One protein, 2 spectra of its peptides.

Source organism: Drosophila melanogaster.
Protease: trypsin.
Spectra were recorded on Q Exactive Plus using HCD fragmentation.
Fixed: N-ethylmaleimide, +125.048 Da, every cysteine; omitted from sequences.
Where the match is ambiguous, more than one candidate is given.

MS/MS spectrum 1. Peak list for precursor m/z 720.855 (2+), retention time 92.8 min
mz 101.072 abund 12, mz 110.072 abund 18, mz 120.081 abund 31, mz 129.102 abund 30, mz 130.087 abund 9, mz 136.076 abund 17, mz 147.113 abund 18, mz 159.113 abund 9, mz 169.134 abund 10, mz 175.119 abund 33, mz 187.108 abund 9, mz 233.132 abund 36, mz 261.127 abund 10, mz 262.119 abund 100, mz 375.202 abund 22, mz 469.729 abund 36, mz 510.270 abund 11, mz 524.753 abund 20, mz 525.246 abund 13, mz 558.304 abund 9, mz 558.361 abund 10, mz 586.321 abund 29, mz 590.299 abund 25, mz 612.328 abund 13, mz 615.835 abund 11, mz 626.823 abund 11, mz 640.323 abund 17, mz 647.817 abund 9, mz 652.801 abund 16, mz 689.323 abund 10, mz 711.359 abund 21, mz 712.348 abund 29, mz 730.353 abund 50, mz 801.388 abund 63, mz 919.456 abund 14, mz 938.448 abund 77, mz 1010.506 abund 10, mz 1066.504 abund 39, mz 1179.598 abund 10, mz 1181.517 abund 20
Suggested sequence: FNIQHAGYYATR [secure]
Labelled peaks:
101.072,imm Q
110.072,imm H
120.081,imm F
136.076,imm Y
175.119,y1+
262.119,b2+
375.202,b3+
469.729,y8++
510.270,y4+
524.753,y9-H2O++
525.246,y9-NH3++
590.299,y10++
612.328,a5+
640.323,b5+
711.359,b6+
712.348,p-NH3++
730.353,y6+
801.388,y7+
938.448,y8+
1066.504,y9+
1179.598,y10+

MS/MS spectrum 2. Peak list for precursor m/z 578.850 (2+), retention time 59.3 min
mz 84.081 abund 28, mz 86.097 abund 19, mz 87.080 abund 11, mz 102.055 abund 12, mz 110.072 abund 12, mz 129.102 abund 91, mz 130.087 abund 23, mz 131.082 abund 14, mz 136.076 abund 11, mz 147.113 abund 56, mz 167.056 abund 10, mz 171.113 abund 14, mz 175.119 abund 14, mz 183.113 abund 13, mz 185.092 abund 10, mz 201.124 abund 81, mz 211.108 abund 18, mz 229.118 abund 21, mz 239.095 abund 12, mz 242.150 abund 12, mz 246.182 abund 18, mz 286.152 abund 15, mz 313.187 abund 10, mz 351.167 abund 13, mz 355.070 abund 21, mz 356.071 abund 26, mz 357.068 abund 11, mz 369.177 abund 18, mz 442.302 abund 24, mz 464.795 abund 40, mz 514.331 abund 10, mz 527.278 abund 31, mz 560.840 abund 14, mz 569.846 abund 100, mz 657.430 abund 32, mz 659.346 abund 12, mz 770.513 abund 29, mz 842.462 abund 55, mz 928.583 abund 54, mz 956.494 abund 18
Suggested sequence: EVGTLSKPVVK [secure]
Labelled peaks:
84.081,imm K-NH3
86.097,imm L/I
102.055,a1+
129.102,y1-H2O+
130.087,y1-NH3+
147.113,y1+
201.124,a2+
211.108,b2-H2O+
229.118,b2+
246.182,y2+
313.187,SKP internal
369.177,b4-H2O+
442.302,y4+
464.795,y9++
514.331,y10++
569.846,p-H2O++
657.430,y6+
770.513,y7+
928.583,y9+

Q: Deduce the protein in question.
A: RE39339p (Pdpr, Q8MQN6).

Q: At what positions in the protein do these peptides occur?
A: EVGTLSKPVVK (273-283), FNIQHAGYYATR (735-746).

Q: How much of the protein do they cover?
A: The coverage comes to 23 of 939 residues, or 2%.